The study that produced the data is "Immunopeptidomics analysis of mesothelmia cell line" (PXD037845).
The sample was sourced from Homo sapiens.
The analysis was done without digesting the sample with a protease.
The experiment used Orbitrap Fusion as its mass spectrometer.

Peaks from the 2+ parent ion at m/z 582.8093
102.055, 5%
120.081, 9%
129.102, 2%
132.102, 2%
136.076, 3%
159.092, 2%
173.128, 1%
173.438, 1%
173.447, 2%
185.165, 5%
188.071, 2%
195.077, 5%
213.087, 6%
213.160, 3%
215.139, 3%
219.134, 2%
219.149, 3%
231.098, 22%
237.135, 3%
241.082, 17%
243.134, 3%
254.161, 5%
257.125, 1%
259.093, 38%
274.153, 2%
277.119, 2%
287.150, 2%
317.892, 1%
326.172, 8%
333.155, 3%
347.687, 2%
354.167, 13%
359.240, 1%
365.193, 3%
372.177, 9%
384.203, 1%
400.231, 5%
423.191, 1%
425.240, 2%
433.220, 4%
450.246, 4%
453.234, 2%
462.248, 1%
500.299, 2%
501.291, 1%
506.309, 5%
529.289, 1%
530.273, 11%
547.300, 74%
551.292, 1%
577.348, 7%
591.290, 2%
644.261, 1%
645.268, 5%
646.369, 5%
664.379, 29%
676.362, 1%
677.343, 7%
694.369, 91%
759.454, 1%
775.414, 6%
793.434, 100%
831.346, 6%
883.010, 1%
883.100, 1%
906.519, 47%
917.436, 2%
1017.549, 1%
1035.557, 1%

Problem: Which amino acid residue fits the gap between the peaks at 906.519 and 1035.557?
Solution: Measured gap 129.038 versus residue mass 129.043: a match to glutamate (E).

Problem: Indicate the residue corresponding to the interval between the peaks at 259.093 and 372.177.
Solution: Observed 113.084, residue mass 113.084, matched to leucine or isoleucine (L/I).

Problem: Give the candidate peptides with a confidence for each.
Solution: EEIVFPRQF (confidence 99%)

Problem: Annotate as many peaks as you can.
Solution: 450.246 = y3; 547.300 = y4; 274.153 = y4²⁺; 694.369 = y5; 347.687 = y5²⁺; 793.434 = y6; 906.519 = y7; 1035.557 = y8; 259.093 = b2; 372.177 = b3; 277.119 = y2-NH3; 433.220 = y3-NH3; 529.289 = y4-H2O; 530.273 = y4-NH3; 677.343 = y5-NH3; 1017.549 = y8-H2O; 241.082 = b2-H2O; 354.167 = b3-H2O; 453.234 = b4-H2O; 102.055 = a1; 231.098 = a2; 185.165 = IV-CO internal; 213.160 = IV internal; 215.139 = EI-CO internal; 243.134 = EI internal; 254.161 = PR internal; 500.299 = VFPR internal; 120.081 = F immonium